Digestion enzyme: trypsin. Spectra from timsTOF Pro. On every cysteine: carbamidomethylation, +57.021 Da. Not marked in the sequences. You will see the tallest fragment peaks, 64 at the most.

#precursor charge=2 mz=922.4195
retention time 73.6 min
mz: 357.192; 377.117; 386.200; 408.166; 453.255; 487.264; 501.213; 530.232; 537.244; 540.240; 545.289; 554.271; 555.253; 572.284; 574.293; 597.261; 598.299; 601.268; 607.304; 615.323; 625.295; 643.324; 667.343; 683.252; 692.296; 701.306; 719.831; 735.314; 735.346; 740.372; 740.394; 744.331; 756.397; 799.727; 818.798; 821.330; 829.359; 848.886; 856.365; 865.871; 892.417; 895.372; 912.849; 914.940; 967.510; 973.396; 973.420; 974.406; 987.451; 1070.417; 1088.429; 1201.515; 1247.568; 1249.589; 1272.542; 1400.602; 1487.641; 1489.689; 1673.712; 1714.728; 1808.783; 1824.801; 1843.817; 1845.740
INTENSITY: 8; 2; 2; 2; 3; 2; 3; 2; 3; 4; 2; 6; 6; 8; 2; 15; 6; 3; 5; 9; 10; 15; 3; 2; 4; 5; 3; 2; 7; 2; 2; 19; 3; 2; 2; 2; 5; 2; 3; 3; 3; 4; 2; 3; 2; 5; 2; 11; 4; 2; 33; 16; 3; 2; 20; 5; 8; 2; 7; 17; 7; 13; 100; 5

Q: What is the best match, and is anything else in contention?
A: LGWSQALDDNFGSYDR, probability 0.99

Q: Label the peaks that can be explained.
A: 357.19: b_3 | 540.24: y_4 | 554.27: b_5-H2O | 555.25: b_5-NH3 | 572.28: b_5 | 597.26: y_5 | 601.27: y_10^2 | 615.32: a_6 | 643.32: b_6 | 692.30: y_12-NH3^2 | 735.31: y_13-H2O^2 | 744.33: y_6 | 756.40: b_7 | 865.87: y_15^2 | 973.40: y_8 | 1070.42: y_9-H2O | 1088.43: y_9 | 1201.52: y_10 | 1247.57: b_11 | 1272.54: y_11 | 1400.60: y_12 | 1487.64: y_13 | 1673.71: y_14 | 1843.82: p

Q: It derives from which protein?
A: Endonuclease (GSONMT00041949001, A0A060XTC0, Oncorhynchus mykiss), residues 187 to 202; number of other genes with the same peptide: 3.